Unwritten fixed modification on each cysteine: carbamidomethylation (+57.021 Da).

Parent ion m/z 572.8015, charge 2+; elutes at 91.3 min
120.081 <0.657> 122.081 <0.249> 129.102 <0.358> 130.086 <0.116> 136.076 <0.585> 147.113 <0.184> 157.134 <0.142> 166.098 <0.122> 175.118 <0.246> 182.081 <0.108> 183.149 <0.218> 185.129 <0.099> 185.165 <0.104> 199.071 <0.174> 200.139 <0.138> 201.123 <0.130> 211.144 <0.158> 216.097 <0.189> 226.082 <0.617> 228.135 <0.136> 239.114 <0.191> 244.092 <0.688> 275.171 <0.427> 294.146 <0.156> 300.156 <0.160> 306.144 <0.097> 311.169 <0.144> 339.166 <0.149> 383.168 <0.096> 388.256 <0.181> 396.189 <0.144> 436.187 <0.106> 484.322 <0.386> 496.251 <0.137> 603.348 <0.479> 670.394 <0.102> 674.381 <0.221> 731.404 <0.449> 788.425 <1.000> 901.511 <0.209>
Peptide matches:
* ENLGGAGGTIGAK | confident
Calculated mass: 1143.5884 Da; Precursor mass error: +0.0 ppm; Backbone bonds with an ion: 8 of 12; Observed mass: 1143.588 Da
Assignments:
147.113 y1
275.171 y3
388.256 y4
603.348 y7
674.381 y8
731.404 y9
788.425 y10
901.511 y11
244.092 b2
129.102 y1-H2O
130.086 y1-NH3
200.139 y2-H2O
201.123 y2-NH3
226.082 b2-H2O
339.166 b3-H2O
396.189 b4-H2O
216.097 a2
228.135 int. NL

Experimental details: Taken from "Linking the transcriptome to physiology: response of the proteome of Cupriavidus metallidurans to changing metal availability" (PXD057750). The sample was sourced from Cupriavidus metallidurans CH34. Sample details: medium: Tris-buffered mineral salt medium with sodium gluconate. For digestion, trypsin was used. MS instrument: Orbitrap Exploris 480 | fragmentation: HCD.